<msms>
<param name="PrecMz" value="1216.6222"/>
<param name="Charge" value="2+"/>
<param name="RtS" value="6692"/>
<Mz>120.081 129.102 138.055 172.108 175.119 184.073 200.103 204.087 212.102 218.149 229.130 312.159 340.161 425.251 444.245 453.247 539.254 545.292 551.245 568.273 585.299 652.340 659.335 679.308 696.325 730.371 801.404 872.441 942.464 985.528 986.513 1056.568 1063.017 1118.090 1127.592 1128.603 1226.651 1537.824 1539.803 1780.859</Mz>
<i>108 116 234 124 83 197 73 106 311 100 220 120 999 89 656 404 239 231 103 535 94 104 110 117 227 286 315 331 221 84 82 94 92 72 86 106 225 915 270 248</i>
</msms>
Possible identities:
- (+57.02)-AAPNQIDQPDVVAALAAANTPEAK: moderate
Identified fragments: 218.149 [y2+]; 444.245 [y4+]; 545.292 [y5+]; 659.335 [y6+]; 730.371 [y7+]; 801.404 [y8+]; 872.441 [y9+]; 985.528 [y10+]; 1056.568 [y11+]; 1127.592 [y12+]; 1537.824 [y16+]; 200.103 [b2+]; 539.254 [b5+]; 652.340 [b6+]; 129.102 [y1-H2O+]; 172.108 [a2+]; 212.102 [int PN]; 340.161 [int PNQ]; 453.247 [int PNQI]; 568.273 [int PNQID]; 696.325 [int PNQIDQ]; 1128.603 [y12+ isotope]

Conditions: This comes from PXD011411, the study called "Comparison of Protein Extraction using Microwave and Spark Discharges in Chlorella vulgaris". The sample is from Chlorella vulgaris. Experimental condition: material: whole cells; treatment: spark discharge; extract: pellet; time: directly processed. For digestion, trypsin was used. Acquisition details: instrument Q Exactive, fragmentation HCD.